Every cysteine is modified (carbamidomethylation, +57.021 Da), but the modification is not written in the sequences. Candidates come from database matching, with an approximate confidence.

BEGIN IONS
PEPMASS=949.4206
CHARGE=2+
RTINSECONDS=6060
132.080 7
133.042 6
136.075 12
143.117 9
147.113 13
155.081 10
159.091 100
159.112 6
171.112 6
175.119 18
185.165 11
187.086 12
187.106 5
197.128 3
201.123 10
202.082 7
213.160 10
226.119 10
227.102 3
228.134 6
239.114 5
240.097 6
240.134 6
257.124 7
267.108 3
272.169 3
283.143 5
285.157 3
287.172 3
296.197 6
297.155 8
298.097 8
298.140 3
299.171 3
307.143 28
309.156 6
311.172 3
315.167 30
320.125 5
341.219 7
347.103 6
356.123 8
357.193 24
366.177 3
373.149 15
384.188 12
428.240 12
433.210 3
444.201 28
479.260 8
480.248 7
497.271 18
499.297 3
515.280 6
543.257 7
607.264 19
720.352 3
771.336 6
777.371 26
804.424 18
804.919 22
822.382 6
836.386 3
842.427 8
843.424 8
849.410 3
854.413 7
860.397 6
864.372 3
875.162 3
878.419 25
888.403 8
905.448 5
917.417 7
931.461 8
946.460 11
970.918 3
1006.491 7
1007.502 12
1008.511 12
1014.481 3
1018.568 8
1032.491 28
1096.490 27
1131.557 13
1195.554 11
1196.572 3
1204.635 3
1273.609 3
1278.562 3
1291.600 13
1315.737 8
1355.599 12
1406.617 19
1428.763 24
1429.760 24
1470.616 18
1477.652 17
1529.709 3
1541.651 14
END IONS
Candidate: GLWADCVM[+15.9949]ATGLYHCK
Chance of being right: 99%
Modified residues: oxidation on M8 | Calculated monoisotopic mass: 1896.8321 Da | Precursor mass error: -2.9 ppm | Share of listed intensity explained: 49% | Cleavages seen: 13 of 15 | Precursor neutral mass: 1896.827 Da | Residues the ladder does not order: G1-L2, M8-A9
Fragment matches:
133.042: imm(C(cam))
136.075: imm(Y)
143.117: a2
147.113: y1
159.091: imm(W)
171.112: b2
307.143: y2
320.125: int. M[+15.9949]AT
347.103: int. ADC
357.193: b3
373.149: int. WAD
444.201: y3
543.257: b5
607.264: y4
720.352: y5
771.336: y13 2+
777.371: y6
860.397: y7-H2O
864.372: y14 2+
878.419: y7
1032.491: y9-CH4SO
1096.490: y9
1131.557: y10-CH4SO
1195.554: y10
1291.600: y11-CH4SO
1355.599: y11
1406.617: y12-CH4SO
1470.616: y12
1477.652: y13-CH4SO
1541.651: y13

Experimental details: The material is from Mus musculus. Sample conditions: genotype: wild type. Proteolysis was carried out with trypsin. Spectra were acquired by HCD fragmentation; the instrument was Q Exactive Plus.